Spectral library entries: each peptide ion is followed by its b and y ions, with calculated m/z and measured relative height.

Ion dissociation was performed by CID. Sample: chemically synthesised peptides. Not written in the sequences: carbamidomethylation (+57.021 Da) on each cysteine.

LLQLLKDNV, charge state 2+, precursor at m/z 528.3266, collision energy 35
* 227.175|48 [b2]
* 232.129|5 [y2]
* 347.156|6 [y3]
* 355.234|76 [b3]
* 412.766|5 [b7^2]
* 415.243|92 [y7^2]
* 468.318|52 [b4]
* 469.787|82 [b8^2]
* 471.785|24 [y8^2]
* 475.251|71 [y4]
* 581.402|60 [b5]
* 588.335|79 [y5]
* 701.419|89 [y6]
* 709.497|8 [b6]
* 824.524|15 [b7]
* 829.478|100 [y7]
* 938.567|24 [b8]
* 942.562|5 [y8]

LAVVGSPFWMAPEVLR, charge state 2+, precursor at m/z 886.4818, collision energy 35
* 284.197|7 [b3]
* 288.203|4 [y2]
* 383.265|13 [b4]
* 387.271|5 [y3]
* 440.287|5 [b5]
* 527.319|16 [b6]
* 613.367|100 [y5]
* 623.326|11 [y10^2]
* 624.372|5 [b7]
* 666.842|9 [y11^2]
* 684.404|65 [y6]
* 744.887|11 [y13^2]
* 771.440|5 [b8]
* 815.444|44 [y7]
* 957.519|13 [b9]
* 1001.524|16 [y8]
* 1088.560|18 [b10]
* 1148.592|5 [y9]
* 1159.597|24 [b11]
* 1245.645|65 [y10]
* 1332.677|11 [y11]
* 1389.698|24 [y12]
* 1488.767|4 [y13]

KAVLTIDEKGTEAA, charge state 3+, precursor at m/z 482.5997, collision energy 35
* 161.092|4 [y2]
* 290.135|2 [y3]
* 299.208|2 [b3]
* 313.715|1 [b6^2]
* 371.229|2 [b7^2]
* 410.688|9 [y8^2]
* 412.292|3 [b4]
* 435.750|2 [b8^2]
* 448.204|4 [y5]
* 467.230|3 [y9^2]
* 499.798|8 [b9^2]
* 513.340|8 [b5]
* 576.299|3 [y6]
* 578.832|11 [b11^2]
* 626.424|8 [b6]
* 643.354|47 [b12^2]
* 678.872|100 [b13^2]
* 705.341|3 [y7]
* 741.451|1 [b7]
* 820.368|6 [y8]
* 870.493|1 [b8]

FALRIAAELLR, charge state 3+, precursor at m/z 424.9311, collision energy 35
* 175.119|4 [y1]
* 201.147|4 [y3^2]
* 219.113|13 [b2]
* 288.203|6 [y2]
* 301.195|5 [b5^2]
* 332.197|1 [b3]
* 336.713|12 [b6^2]
* 372.232|4 [b7^2]
* 393.248|1 [y7^2]
* 401.287|13 [y3]
* 436.753|4 [b8^2]
* 471.298|12 [y8^2]
* 488.298|4 [b4]
* 493.295|3 [b9^2]
* 527.840|100 [y9^2]
* 530.330|12 [y4]
* 563.359|25 [y10^2]
* 601.382|18 [b5]
* 672.404|6 [y6]
* 743.456|3 [b7]
* 872.499|2 [b8]

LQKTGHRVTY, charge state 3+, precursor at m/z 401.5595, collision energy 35
* 182.081|8 [y1]
* 242.150|16 [b2]
* 283.129|4 [y2]
* 333.190|2 [b6^2]
* 338.182|5 [y5^2]
* 366.693|2 [y6^2]
* 382.197|2 [y3]
* 411.241|1 [b7^2]
* 417.217|6 [y7^2]
* 460.775|6 [b8^2]
* 481.264|100 [y8^2]
* 511.299|18 [b9^2]
* 528.314|2 [b5]
* 538.298|7 [y4]
* 545.294|64 [y9^2]
* 732.379|2 [y6]
* 833.426|5 [y7]

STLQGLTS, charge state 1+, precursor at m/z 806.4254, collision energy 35
* 302.171|2 [b3]
* 430.230|16 [b4]
* 487.251|19 [b5]
* 505.262|18 [y5]
* 600.335|100 [b6]
* 618.346|24 [y6]
* 701.383|98 [b7]
* 719.393|1 [y7]

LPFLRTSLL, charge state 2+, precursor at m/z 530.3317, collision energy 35
* 211.144|5 [b2]
* 245.186|5 [y2]
* 351.729|2 [y6^2]
* 358.213|5 [b3]
* 408.242|11 [b7^2]
* 425.263|9 [y7^2]
* 433.266|2 [y4]
* 464.784|20 [b8^2]
* 471.297|2 [b4]
* 473.790|100 [y8^2]
* 589.367|9 [y5]
* 627.398|5 [b5]
* 702.451|14 [y6]
* 728.445|1 [b6]
* 815.477|13 [b7]
* 849.519|29 [y7]
* 928.561|9 [b8]
* 946.572|9 [y8]

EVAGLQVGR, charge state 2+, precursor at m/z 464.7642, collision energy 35
* 175.119|8 [y1]
* 229.118|16 [b2]
* 230.137|2 [y4^2]
* 232.140|65 [y2]
* 286.679|3 [y5^2]
* 300.155|4 [b3]
* 315.190|5 [y6^2]
* 331.209|74 [y3]
* 350.709|92 [y7^2]
* 357.177|5 [b4]
* 400.243|2 [y8^2]
* 459.267|100 [y4]
* 572.352|20 [y5]
* 598.320|3 [b6]
* 629.373|42 [y6]
* 697.388|5 [b7]
* 700.410|55 [y7]
* 754.409|3 [b8]

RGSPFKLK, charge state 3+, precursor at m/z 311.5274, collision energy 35
* 130.602|1 [y2^2]
* 147.113|17 [y1]
* 194.650|6 [y3^2]
* 199.611|11 [b4^2]
* 214.130|12 [b2]
* 260.197|33 [y2]
* 268.184|4 [y4^2]
* 273.145|9 [b5^2]
* 301.162|100 [b3]
* 316.710|3 [y5^2]
* 337.193|2 [b6^2]
* 360.226|2 [y6^2]
* 388.292|55 [y3]
* 393.735|37 [b7^2]
* 398.215|9 [b4]
* 535.360|23 [y4]
* 545.283|31 [b5]

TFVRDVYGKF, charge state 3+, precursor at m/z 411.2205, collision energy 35
* 249.123|15 [b2]
* 257.637|3 [y4^2]
* 294.181|1 [y2]
* 310.164|2 [b5^2]
* 348.192|2 [b3]
* 351.203|8 [y3]
* 359.698|8 [b6^2]
* 442.735|7 [y7^2]
* 492.269|100 [y8^2]
* 514.266|14 [y4]
* 533.788|1 [b9^2]
* 565.803|21 [y9^2]
* 619.320|2 [b5]
* 718.388|2 [b6]

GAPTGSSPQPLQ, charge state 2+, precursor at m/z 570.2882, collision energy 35
* 260.160|1 [y2]
* 327.166|4 [b4]
* 357.213|39 [y3]
* 384.188|2 [b5]
* 471.220|82 [b6]
* 485.272|2 [y4]
* 558.252|13 [b7]
* 582.325|17 [y5]
* 655.305|2 [b8]
* 669.357|100 [y6]
* 756.389|3 [y7]
* 783.363|44 [b9]
* 813.410|10 [y8]
* 993.500|22 [b11]

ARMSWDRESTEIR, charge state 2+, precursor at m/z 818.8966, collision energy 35
* 288.203|22 [y2]
* 359.186|2 [b3]
* 367.688|9 [y6^2]
* 417.246|4 [y3]
* 446.218|4 [b4]
* 518.293|4 [y4]
* 596.291|4 [y9^2]
* 605.325|20 [y5]
* 610.777|4 [b10^2]
* 632.297|4 [b5]
* 639.807|9 [y10^2]
* 675.299|7 [b11^2]
* 705.328|7 [y11^2]
* 731.841|60 [b12^2]
* 734.368|18 [y6]
* 747.324|100 [b6]
* 783.378|11 [y12^2]
* 890.469|62 [y7]
* 903.425|16 [b7]
* 1005.496|11 [y8]
* 1032.468|9 [b8]
* 1119.500|4 [b9]
* 1191.575|4 [y9]
* 1220.548|4 [b10]
* 1349.590|18 [b11]
* 1462.674|11 [b12]